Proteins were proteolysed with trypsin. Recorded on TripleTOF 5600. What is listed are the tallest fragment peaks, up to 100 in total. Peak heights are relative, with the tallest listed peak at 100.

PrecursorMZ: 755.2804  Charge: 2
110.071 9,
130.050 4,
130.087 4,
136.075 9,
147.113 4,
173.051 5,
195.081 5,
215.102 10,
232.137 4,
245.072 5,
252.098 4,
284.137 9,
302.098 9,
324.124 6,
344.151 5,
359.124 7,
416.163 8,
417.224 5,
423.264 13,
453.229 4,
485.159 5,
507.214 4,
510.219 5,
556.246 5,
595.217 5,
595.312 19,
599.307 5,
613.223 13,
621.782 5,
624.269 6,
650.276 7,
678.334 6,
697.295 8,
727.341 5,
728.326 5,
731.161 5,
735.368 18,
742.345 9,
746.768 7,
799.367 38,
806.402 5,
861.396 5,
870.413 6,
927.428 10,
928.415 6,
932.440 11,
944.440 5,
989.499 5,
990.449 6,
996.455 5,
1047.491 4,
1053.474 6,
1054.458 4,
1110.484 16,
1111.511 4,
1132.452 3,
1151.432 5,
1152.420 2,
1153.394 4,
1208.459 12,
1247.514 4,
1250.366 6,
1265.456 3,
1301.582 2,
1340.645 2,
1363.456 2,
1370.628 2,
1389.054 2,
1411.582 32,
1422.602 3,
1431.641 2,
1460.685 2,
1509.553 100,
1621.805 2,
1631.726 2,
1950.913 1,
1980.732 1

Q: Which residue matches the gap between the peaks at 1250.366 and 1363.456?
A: The difference is 113.090, which corresponds to leucine or isoleucine (L/I), residue mass 113.084.

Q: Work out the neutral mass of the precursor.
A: In daltons, 1508.546, from (m/z − 1.00728) × 2.

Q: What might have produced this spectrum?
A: DGEGGS[Phospho]GAGM[Oxidation]GDYLK
P(correct): 0.99

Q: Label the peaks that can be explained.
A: 130.087 (y1-NH3); 136.075 (Imm-Y); 147.113 (y1); 302.098 (b3); 359.124 (b4); 423.264 (y3); 485.159 (b6-H3PO4); 595.312 (y5); 613.223 (b8-H3PO4); 735.368 (y7-CH4SO); 742.345 (y6); 746.768 (p-NH3++); 799.367 (y7); 806.402 (y8-CH4SO); 870.413 (y8); 927.428 (y9); 996.455 (y10-H3PO4); 1053.474 (y11-H3PO4); 1110.484 (y12-H3PO4); 1151.432 (y11); 1208.459 (y12); 1250.366 (b13); 1265.456 (b14-H3PO4); 1363.456 (b14); 1509.553 (p)

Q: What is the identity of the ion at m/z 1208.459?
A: Ion: y12. m/z: 1208.459. Corresponds to the last 12 residues (GGSGAGMGDYLK), charge 1+.

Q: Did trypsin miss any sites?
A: No site was missed.

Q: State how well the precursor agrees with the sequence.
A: The error is -1.9 ppm, given a calculated m/z of 755.2818.